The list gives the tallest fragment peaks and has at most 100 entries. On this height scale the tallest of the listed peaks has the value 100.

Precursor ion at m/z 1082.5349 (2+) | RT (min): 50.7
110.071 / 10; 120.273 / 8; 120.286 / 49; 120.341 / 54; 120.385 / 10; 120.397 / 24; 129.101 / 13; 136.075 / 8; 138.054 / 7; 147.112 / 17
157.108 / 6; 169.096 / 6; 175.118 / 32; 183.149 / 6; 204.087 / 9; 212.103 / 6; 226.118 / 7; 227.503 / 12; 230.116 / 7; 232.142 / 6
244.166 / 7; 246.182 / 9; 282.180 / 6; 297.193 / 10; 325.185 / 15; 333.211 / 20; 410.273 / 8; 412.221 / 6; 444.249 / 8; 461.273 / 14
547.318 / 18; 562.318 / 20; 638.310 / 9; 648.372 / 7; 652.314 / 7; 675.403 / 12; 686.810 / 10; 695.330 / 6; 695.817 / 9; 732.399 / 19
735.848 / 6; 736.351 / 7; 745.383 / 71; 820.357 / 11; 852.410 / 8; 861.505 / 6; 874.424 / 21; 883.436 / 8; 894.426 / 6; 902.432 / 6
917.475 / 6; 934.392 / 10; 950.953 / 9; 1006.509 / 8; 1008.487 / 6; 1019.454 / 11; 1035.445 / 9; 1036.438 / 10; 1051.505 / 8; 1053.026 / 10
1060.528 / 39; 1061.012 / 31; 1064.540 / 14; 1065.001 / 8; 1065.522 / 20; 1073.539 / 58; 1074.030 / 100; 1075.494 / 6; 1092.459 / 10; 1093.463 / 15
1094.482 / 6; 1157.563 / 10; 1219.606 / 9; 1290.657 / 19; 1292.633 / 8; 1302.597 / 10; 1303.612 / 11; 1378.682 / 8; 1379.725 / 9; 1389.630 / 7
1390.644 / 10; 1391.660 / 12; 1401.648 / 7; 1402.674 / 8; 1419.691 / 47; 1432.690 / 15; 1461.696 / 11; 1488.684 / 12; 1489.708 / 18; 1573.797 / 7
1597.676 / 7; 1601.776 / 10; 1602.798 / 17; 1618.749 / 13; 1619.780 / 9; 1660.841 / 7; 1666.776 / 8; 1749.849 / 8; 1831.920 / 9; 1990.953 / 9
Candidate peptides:
#1 PGGLLLGDEAPNFEANTTIGR + a sodium ion in place of a proton (+21.982 Da) (site open) [high]
Protein match: Peroxiredoxin-6 (PRDX6, O77834)
Residues: 2-22
Taxon: Bos taurus
Precursor neutral mass: 2163.055 Da
Peak assignments:
1074.030 parent-NH3²⁺
745.383 b8
1073.539 parent-H2O²⁺
1419.691 y13
175.118 y1
874.424 b9
732.399 y7
1290.657 y12
547.318 y5
325.185 b4
1432.690 b14
1303.612 b13
297.193 a4
1219.606 y11
1402.674 y13-NH3
1401.648 y13-H2O
157.108 y1-H2O
212.103 b3
232.142 y2

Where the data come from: The origin of the sample is Bos taurus. The sample: strain: Holstein; material: rumen epithelium. The proteins were cleaved with trypsin. Mass spectrometer Q Exactive HF, fragmentation HCD.